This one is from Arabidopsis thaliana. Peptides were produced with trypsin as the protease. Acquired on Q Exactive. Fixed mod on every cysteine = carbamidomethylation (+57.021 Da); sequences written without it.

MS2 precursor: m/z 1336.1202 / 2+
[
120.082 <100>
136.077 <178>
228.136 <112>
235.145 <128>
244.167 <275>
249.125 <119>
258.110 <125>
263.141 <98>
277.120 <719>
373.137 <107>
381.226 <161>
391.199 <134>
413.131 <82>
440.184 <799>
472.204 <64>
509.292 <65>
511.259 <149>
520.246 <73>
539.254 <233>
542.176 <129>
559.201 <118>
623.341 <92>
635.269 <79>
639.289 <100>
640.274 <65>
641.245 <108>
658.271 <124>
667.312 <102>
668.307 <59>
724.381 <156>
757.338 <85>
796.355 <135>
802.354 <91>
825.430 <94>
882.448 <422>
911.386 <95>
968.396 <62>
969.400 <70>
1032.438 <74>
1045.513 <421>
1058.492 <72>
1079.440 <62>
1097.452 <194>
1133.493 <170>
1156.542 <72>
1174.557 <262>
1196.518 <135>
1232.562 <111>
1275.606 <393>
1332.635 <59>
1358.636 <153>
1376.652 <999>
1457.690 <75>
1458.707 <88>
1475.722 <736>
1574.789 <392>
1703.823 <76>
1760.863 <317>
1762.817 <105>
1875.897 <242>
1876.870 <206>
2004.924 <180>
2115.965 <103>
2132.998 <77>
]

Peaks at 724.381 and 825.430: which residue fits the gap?
With a residue mass of 101.048, threonine (T) matches the gap of 101.049.

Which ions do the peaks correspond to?
* 120.082 = immonium F
* 136.077 = immonium Y
* 228.136 = internal-VQ
* 235.145 = internal-YV-CO
* 244.167 = y2
* 249.125 = a2
* 258.110 = internal-QE
* 263.141 = internal-YV
* 277.120 = b2
* 373.137 = internal-QED
* 381.226 = y3
* 391.199 = internal-YVQ
* 440.184 = b3
* 472.204 = internal-VQED
* 509.292 = y4
* 511.259 = a4
* 520.246 = internal-EYVQ
* 539.254 = b4
* 667.312 = b5
* 724.381 = y6
* 796.355 = b6
* 825.430 = y7
* 882.448 = y8
* 911.386 = b7
* 1045.513 = y9
* 1058.492 = y19-NH3(2+)
* 1079.440 = b9-H2O
* 1097.452 = b9
* 1156.542 = y10-H2O
* 1174.557 = y10
* 1196.518 = b10
* 1275.606 = y11
* 1358.636 = y12-H2O
* 1376.652 = y12
* 1458.707 = y13-NH3
* 1475.722 = y13
* 1574.789 = y14
* 1703.823 = y15
* 1760.863 = y16
* 1875.897 = y17
* 2004.924 = y18
* 2115.965 = y19-NH3
* 2132.998 = y19

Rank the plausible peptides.
FEYVQEDGEVVTTEYGTTNQHPK
Certainty: firm
Could also be: none found

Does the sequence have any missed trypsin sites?
Count: 0.

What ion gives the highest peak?
The identity of the m/z 1376.652 peak is y12: the last 12 residues (TTEYGTTNQHPK), charge 1+.